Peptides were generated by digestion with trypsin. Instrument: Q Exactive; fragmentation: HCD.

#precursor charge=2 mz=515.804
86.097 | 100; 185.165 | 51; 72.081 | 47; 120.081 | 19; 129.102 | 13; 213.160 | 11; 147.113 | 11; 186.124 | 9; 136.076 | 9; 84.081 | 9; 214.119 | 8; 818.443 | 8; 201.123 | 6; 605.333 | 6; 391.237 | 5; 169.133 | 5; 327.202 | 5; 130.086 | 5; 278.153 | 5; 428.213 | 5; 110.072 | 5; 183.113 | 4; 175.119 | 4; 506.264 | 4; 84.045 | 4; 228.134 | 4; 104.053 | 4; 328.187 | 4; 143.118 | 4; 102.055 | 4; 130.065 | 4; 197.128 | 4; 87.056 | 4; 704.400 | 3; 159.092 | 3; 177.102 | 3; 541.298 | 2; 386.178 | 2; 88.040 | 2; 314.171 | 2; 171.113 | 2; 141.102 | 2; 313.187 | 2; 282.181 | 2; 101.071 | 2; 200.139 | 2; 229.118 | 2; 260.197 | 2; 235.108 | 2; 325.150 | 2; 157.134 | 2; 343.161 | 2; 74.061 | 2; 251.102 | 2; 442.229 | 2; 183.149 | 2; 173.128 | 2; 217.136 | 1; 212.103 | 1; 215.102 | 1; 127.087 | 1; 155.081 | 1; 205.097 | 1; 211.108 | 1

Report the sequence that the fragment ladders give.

The precursor, m/z 515.804 with charge state 2+, has neutral mass 1029.593 Da.

Series: y; read from: C-terminus; start: water plus a proton (19.018):
y1 147.113: +128.095 = K
y2 278.153: +131.040 = M
y3 391.237: +113.084 = L/I
y4 506.264: +115.027 = D
y5 605.333: +99.069 = V
y6 704.400: +99.067 = V
y7 818.443: +114.043 = N
Last y ion to MH+: 212.16 = tentatively L/I + V, order unknown

b-ion series, N-terminus onward, starting at 1.007 (a proton):
b2 213.160: +212.153 = tentatively L/I + V, order unknown
b3 327.202: +114.042 = N

Putting the steps together: <212.153>NVVDLMK. This is not a full sequence. Each L may be isoleucine.

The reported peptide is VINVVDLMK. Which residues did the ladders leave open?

212.153: VI, 212.152 by calculation
Calculated mass 1029.589 Da; observed 1029.593 Da.

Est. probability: 99%
Fragment annotation:
* 72.081 = V immonium
* 84.081 = K-NH3 immonium
* 86.097 = L/I immonium
* 87.056 = N immonium
* 88.040 = D immonium
* 104.053 = M immonium
* 129.102 = y_1-H2O+
* 130.086 = y_1-NH3+
* 147.113 = y_1+
* 185.165 = a_2+
* 186.124 = internal NV-CO
* 200.139 = internal IN-CO
* 201.123 = internal DL-CO
* 213.160 = b_2+
* 214.119 = internal NV
* 215.102 = internal VD
* 228.134 = internal IN
* 229.118 = internal DL
* 278.153 = y_2+
* 313.187 = internal NVV
* 314.171 = internal VVD
* 327.202 = b_3+
* 328.187 = internal VDL
* 391.237 = y_3+
* 428.213 = internal NVVD
* 506.264 = y_4+
* 605.333 = y_5+
* 704.400 = y_6+
* 818.443 = y_7+